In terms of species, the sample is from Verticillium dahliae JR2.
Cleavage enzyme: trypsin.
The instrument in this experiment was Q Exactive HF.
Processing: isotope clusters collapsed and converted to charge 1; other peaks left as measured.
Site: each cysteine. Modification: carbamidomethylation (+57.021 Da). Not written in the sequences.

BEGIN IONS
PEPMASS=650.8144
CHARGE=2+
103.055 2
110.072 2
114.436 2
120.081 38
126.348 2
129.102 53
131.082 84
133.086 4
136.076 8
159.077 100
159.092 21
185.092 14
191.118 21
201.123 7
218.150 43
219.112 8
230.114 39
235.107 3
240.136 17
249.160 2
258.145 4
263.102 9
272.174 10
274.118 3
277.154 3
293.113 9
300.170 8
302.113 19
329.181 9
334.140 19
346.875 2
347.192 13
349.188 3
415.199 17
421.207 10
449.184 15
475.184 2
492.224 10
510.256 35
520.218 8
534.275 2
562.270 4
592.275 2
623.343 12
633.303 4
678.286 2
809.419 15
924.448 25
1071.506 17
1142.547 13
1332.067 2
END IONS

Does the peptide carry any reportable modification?
No, none to report.

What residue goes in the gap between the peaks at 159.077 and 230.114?
Difference 71.037, in line with alanine (A) (residue mass 71.037).

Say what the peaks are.
218.150: y2 +KA, 347.192: y3 +E, 510.256: y4 +Y, 623.343: y5 +I, 809.419: y6 +W, 924.448: y7 +D, 1071.506: y8 +F, 1142.547: y9 +A, 159.077: b2 +SA, 230.114: b3 +A, 678.286: b6 +FDW, 201.123: y2-NH3, 329.181: y3-H2O, 131.082: a2, 191.118: internal AF-CO, 219.112: internal AF, 235.107: internal FD-CO, 240.136: internal EK-H2O, 249.160: internal IY-CO, 258.145: internal EK, 263.102: internal FD, 272.174: internal WI-CO, 274.118: internal DW-CO, 277.154: internal IY, 293.113: internal YE, 300.170: internal WI, 302.113: internal DW, 334.140: internal AFD, 415.199: internal DWI, 421.207: internal YEK, 449.184: internal FDW, 520.218: internal AFDW, 562.270: internal FDWI, 592.275: internal WIYE, 120.081: immonium F, 136.076: immonium Y, 159.092: immonium W

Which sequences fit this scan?
1. SAAFDWIYEKA [near certain]